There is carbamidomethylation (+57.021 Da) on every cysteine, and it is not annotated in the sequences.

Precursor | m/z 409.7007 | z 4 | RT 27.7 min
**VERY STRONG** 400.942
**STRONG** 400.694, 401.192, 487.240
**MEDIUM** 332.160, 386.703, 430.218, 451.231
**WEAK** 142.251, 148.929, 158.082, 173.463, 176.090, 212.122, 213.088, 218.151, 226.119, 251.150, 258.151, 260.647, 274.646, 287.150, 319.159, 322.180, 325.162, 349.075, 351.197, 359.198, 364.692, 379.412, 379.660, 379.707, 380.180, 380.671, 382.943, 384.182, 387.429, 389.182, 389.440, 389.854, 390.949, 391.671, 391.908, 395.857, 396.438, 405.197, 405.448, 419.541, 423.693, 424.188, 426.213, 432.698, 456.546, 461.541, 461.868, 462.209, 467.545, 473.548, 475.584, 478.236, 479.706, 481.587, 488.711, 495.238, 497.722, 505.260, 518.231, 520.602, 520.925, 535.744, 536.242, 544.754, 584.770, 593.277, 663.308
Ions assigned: internal PD (213.088); y2 (218.151); b4^2+ (226.119); b2 (251.150); b5^2+ (274.646); y8^3+ (287.150); y6^2+ (322.180); y9^3+ (325.162); b6^2+ (332.160); b7-H2O^2+ (380.180); b7-NH3^2+ (380.671); y7^2+ (386.703); b7^2+ (389.182); y11^3+ (395.857); parent-H2O^4+ (405.197); parent-H2O^4+ iso1 (405.448); b8-H2O^2+ (423.693); b8-NH3^2+ (424.188); internal GPRD (426.213); y8^2+ (430.218); b8^2+ (432.698); b4 (451.231); b13^3+ (473.548); y9-H2O^2+ (478.236); y9^2+ (487.240); y10-H2O^2+ (535.744); y10-NH3^2+ (536.242); y10^2+ (544.754); y11-NH3^2+ (584.770); y11^2+ (593.277); b6 (663.308)
Likeliest peptide: LHEAPDNSEGPRDAK
ID confidence: confident
Calculated mass: 1634.7649 Da
Share of listed intensity explained: 44%
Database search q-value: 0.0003
Protein's organism: Mus musculus
Order not shown by the fragments: L1-H2, E3-A4, G10-D13, A14-K15

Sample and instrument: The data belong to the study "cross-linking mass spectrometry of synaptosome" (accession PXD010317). The sample originates from Mus musculus. Sample conditions: run type: fraction series; strain: C57BL/6; material: cerebellum; extract: synaptosome fraction; treatment: DSSO cross-linking; fraction: SCX fraction 19. Peptides were produced with trypsin as the protease. Mass spectrometer: LTQ Orbitrap Elite. Fragmentation method: CID.